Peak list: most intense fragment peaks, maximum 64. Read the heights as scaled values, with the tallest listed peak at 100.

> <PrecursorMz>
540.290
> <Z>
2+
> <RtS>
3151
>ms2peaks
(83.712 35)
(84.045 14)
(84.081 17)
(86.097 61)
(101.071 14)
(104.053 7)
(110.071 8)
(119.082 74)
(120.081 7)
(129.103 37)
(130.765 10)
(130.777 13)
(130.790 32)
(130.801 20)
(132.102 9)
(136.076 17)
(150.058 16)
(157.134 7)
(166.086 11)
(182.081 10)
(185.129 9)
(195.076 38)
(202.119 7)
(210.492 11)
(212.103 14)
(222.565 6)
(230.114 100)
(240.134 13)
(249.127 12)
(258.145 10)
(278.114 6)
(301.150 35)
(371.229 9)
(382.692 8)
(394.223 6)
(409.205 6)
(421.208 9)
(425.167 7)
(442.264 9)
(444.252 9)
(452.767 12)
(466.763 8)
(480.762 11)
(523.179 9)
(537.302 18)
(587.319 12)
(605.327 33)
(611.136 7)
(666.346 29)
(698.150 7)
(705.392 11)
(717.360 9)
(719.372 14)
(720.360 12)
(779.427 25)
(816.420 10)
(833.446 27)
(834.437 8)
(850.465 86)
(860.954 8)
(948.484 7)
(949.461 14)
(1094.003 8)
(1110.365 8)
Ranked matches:
1. TQALEKYNI (prob. 99%)
Mods: none
Chemical formula: C48H78N12O16
Calculated mass: 1078.5659 Da
Share of listed intensity explained: 52%
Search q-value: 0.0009
Protein: Dynein light chain 1, cytoplasmic (DYNLL1, P63167)
Taxon: Homo sapiens
Neutral mass: 1078.565 Da
Order not fixed by the main ion series: T1-Q2
Assigned peaks: 132.102: y1; 409.205: y3; 537.302: y4; 666.346: y5; 779.427: y6; 850.465: y7; 230.114: b2; 301.150: b3; 834.437: b7; 948.484: b8; 833.446: y7-17; 480.762: y8-18^2; 212.103: b2-18; 816.420: b7-18; 202.119: a2; 157.134: int AL-28; 185.129: int AL; 240.134: int EK-18; 258.145: int EK; 278.114: int YN; 371.229: int LEK; 421.208: int EKY; 442.264: int ALEK; 84.045: Imm-E-18; 84.081: Imm-K-17; 86.097: Imm-L/I; 101.071: Imm-Q; 136.076: Imm-Y

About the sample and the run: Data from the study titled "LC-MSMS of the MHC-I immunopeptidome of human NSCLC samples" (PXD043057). The sample comes from Homo sapiens. Prep note: protease digestion skipped. These spectra were measured on orbitrap.